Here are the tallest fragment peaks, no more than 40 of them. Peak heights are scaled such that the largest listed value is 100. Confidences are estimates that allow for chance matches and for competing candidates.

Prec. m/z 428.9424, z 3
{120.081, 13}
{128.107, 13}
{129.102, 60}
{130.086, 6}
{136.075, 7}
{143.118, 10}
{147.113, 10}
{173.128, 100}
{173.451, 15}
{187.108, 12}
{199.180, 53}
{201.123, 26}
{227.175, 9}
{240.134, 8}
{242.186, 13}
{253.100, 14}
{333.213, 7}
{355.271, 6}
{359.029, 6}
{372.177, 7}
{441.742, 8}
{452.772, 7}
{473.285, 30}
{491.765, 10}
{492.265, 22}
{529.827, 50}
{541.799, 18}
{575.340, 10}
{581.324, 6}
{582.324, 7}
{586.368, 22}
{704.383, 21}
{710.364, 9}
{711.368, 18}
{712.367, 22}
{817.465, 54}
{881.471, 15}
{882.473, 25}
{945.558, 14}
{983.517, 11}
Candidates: {"LILKIEELK[Carboxymethyl]K": "75%", "something unlisted": "25%"}
Precursor neutral mass: 1283.805 Da
Fragment ions:
{120.081, 13} "?"
{128.107, 13} "?"
{129.102, 60} "y1-H2O"
{130.086, 6} "y1-NH3"
{136.075, 7} "?"
{143.118, 10} "?"
{147.113, 10} "y1"
{173.128, 100} "?"
{173.451, 15} "?"
{187.108, 12} "?"
{199.180, 53} "a2"
{201.123, 26} "?"
{227.175, 9} "b2"
{240.134, 8} "?"
{242.186, 13} "?"
{253.100, 14} "?"
{333.213, 7} "y2"
{355.271, 6} "internal ILK"
{359.029, 6} "?"
{372.177, 7} "internal IEE"
{441.742, 8} "?"
{452.772, 7} "?"
{473.285, 30} "y7^2+"
{491.765, 10} "?"
{492.265, 22} "?"
{529.827, 50} "y8^2+"
{541.799, 18} "?"
{575.340, 10} "y4"
{581.324, 6} "?"
{582.324, 7} "?"
{586.368, 22} "y9^2+"
{704.383, 21} "y5"
{710.364, 9} "?"
{711.368, 18} "?"
{712.367, 22} "?"
{817.465, 54} "y6"
{881.471, 15} "?"
{882.473, 25} "?"
{945.558, 14} "y7"
{983.517, 11} "?"

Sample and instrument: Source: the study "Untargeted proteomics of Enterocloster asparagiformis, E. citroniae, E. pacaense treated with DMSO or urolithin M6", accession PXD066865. Recorded for this sample: material: cell lysate; treatment: vehicle (DMSO); time: 4 h. The proteins had been digested by trypsin. The data come from Orbitrap Fusion.